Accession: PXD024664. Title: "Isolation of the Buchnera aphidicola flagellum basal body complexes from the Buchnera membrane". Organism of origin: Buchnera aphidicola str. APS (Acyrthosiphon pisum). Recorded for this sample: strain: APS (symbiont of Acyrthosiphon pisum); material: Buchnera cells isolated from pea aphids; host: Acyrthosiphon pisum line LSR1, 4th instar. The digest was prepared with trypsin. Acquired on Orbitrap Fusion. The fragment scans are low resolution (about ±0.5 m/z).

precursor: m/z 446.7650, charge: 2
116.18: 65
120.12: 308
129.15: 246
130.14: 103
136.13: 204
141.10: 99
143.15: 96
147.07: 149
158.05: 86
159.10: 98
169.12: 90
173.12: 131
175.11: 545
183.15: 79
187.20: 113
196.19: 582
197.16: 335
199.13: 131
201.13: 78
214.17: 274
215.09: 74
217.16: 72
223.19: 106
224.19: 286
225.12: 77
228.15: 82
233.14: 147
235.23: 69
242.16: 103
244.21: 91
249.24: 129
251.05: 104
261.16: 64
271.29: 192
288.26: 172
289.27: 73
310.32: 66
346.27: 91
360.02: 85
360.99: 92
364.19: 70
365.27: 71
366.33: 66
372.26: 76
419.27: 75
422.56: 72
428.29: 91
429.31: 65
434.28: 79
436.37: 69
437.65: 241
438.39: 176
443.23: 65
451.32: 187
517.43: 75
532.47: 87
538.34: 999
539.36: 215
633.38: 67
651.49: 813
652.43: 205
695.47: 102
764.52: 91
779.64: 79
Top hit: QLISYLR
Confidence: 99%
Competing matches: none found
Molecular formula: C41H69N11O11
Monoisotopic mass: 891.5178 Da
Share of listed intensity explained: 42%
Backbone bonds with an ion: 6 of 6
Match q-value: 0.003
From protein: Ribosome-binding ATPase YchF (ychF, P57288)
Location: 189-195
Residues the ladder does not order: none
Fragment matches: 136.13 = immonium Y, 175.11 = y1, 214.17 = a2, 224.19 = b2-H2O, 242.16 = b2, 288.26 = y2, 434.28 = y3-NH3, 451.32 = y3, 538.34 = y4, 539.36 = y4+i, 633.38 = y5-H2O, 651.49 = y5, 652.43 = y5+i, 764.52 = y6